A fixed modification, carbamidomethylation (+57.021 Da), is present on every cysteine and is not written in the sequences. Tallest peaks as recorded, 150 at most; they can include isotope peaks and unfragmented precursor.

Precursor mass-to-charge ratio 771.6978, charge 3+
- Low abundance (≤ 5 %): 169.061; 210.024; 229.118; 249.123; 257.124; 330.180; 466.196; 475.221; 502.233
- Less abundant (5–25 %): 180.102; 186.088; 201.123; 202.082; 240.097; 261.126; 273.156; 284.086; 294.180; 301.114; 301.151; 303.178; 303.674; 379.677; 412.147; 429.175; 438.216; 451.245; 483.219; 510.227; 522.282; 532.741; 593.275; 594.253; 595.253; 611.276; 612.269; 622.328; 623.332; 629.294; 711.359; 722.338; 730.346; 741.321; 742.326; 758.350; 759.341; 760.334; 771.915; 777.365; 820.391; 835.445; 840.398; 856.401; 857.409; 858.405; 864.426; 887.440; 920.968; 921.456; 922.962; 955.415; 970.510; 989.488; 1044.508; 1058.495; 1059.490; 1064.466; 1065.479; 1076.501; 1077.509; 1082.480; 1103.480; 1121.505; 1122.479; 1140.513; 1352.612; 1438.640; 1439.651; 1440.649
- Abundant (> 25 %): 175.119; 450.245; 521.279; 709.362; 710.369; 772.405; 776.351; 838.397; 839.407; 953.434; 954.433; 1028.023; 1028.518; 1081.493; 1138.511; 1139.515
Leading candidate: QQGDVTFVSGGVGQDESTAFQR
Posterior probability: 0.99
PTMs: none; Calculated mass: 2312.0669 Da; Precursor mass error: +2.0 ppm; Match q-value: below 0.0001; Order taken from the database: G3-D4, V5-T6, S9-G11
Peak annotations:
175.119: y1
303.178: y2
450.245: y3
521.279: y4
622.328: y5
709.362: y6
838.397: y7
953.434: y8
1081.493: y9
1138.511: y10
1438.640: y14
257.124: b2
429.175: b4
629.294: b6
776.351: b7
1076.501: b11
820.391: y7-H2O
1064.466: y9-NH3
532.741: y9-NH3++
240.097: b2-NH3
412.147: b4-NH3
510.227: b5-H2O
611.276: b6-H2O
612.269: b6-NH3
758.350: b7-H2O
759.341: b7-NH3
858.405: b8-NH3
1058.495: b11-H2O
186.088: QG internal
201.123: VT internal
202.082: SGG internal
249.123: TF internal
301.114: QGD internal
301.151: VSGG internal
451.245: y3 M+1
522.282: y4 M+1
623.332: y5 M+1
710.369: y6 M+1
839.407: y7 M+1
954.433: y8 M+1
1059.490: b11-H2O M+1
1139.515: y10 M+1
1140.513: y10 M+2
1439.651: y14 M+1
1440.649: y14 M+2

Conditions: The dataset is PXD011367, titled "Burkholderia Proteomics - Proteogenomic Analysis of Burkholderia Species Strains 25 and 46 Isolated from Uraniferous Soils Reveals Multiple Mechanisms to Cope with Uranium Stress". Material from Burkholderia sp. H5.7(2011) was analysed. Recorded for this sample: strain: SRS-46; genome: SAMN08567954; material: cells; treatment: untreated (no uranium); dose: 0 µM uranium; time: 1 day; medium: 4 M medium with 0.04% yeast extract. Enzyme: trypsin. The instrument was Q Exactive.